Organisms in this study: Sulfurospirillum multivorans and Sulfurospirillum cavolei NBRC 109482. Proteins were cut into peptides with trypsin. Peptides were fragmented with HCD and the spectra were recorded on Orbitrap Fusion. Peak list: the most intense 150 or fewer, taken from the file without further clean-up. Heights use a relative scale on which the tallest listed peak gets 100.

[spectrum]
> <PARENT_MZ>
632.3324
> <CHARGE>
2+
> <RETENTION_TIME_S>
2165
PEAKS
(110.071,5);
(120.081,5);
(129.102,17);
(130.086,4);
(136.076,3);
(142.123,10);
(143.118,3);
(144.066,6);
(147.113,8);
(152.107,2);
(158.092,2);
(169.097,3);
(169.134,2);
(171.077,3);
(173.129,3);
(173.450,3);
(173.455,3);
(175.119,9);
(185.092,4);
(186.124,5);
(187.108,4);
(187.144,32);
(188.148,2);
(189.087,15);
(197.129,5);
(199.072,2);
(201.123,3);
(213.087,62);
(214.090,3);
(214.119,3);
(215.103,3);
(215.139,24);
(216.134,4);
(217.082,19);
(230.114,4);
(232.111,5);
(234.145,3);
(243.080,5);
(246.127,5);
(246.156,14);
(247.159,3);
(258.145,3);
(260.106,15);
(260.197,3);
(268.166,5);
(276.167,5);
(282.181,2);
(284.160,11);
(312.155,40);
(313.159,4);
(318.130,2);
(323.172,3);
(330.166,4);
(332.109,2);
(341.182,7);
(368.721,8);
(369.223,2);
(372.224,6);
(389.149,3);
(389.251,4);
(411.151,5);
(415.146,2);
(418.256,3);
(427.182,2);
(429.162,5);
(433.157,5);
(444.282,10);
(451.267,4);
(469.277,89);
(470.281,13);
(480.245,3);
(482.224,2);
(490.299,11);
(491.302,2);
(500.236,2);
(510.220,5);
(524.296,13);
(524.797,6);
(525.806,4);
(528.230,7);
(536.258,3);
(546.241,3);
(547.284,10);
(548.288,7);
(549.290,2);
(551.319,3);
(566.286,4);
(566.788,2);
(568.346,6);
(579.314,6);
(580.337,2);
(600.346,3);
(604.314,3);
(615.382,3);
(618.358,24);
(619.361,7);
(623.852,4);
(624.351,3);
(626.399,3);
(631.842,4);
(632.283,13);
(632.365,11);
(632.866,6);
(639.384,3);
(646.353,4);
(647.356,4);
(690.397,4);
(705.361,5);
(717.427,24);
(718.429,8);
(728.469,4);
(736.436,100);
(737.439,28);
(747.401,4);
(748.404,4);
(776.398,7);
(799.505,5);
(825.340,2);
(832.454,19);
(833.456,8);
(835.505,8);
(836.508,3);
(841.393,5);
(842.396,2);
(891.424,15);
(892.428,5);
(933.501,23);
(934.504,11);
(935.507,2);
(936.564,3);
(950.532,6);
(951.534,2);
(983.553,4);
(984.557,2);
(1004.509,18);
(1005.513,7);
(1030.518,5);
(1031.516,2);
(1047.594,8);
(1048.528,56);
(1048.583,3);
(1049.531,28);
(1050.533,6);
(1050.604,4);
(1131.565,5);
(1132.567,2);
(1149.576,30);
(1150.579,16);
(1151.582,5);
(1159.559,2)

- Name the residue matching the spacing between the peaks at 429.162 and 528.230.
  Between the peaks lies a gap of 99.068, matching valine (V), for which the residue mass is 99.068.

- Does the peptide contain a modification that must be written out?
  Nope.

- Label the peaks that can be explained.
  129.102 = y_1-H2O, 130.086 = y_1-NH3, 147.113 = y_1, 189.087 = a_2, 199.072 = b_2-H2O, 217.082 = b_2, 258.145 = y_2-NH3, 268.166 = int VPA, 312.155 = int PDV, 313.159 = int PDV isotope, 323.172 = int PPQ, 368.721 = y_7^2+, 369.223 = y_7^2+ isotope, 372.224 = y_3, 411.151 = b_4-H2O, 418.256 = y_8^2+, 429.162 = b_4, 451.267 = y_4-H2O, 469.277 = y_4, 470.281 = y_4 isotope, 480.245 = int PDVPA, 500.236 = a_5, 510.220 = b_5-H2O, 524.296 = y_10^2+, 524.797 = y_10^2+ isotope, 528.230 = b_5, 551.319 = y_5-NH3, 568.346 = y_5, 579.314 = int PDVPAV, 639.384 = y_6, 736.436 = y_7, 737.439 = y_7 isotope, 835.505 = y_8, 836.508 = y_8 isotope, 933.501 = y_9-NH3, 934.504 = y_9-NH3 isotope, 935.507 = y_9-NH3 2nd isotope, 950.532 = y_9, 951.534 = y_9 isotope, 1047.594 = y_10

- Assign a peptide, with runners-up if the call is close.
  DTPDVPAVPPQK
Confidence: 99%
Also possible: none
Likely co-fragmented peptide: NVNHAIGQGLLK/2 at m/z 632.36, with 214.119 = b_2, 260.197 = y_2, 536.258 = b_5, 615.382 = y_6, 728.469 = y_7, 799.505 = y_8, 936.564 = y_9, 1050.604 = y_10